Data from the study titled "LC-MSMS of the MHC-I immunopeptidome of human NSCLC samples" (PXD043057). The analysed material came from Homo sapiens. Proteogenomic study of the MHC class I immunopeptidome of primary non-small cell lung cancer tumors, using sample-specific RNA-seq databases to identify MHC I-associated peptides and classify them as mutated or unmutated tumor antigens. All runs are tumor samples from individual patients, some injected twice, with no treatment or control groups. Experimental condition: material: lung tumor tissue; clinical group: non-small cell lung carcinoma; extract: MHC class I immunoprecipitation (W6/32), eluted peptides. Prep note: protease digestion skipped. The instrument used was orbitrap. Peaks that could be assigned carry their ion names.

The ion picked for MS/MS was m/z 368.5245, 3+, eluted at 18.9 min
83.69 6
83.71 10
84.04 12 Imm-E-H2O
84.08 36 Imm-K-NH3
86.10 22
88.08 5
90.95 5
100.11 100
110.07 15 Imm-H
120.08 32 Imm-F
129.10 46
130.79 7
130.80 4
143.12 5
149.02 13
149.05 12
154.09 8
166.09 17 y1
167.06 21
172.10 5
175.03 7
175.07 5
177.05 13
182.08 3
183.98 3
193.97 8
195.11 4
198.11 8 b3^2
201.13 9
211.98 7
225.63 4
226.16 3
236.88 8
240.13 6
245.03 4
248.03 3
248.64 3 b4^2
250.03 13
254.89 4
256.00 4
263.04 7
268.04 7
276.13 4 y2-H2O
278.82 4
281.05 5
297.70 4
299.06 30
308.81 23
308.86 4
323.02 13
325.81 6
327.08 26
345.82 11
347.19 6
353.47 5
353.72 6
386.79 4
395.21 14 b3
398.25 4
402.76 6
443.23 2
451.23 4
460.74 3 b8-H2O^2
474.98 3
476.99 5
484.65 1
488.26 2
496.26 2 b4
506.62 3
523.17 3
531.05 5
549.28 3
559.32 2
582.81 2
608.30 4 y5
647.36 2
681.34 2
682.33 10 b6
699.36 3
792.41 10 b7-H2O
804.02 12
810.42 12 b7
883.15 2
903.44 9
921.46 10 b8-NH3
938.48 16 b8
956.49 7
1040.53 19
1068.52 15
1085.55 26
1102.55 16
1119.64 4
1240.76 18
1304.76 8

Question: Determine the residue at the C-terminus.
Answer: Phenylalanine, symbol F.

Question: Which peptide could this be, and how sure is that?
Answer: RTHTGEKQF
Confidence in the match: 98%

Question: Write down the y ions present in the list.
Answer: y1 and y5.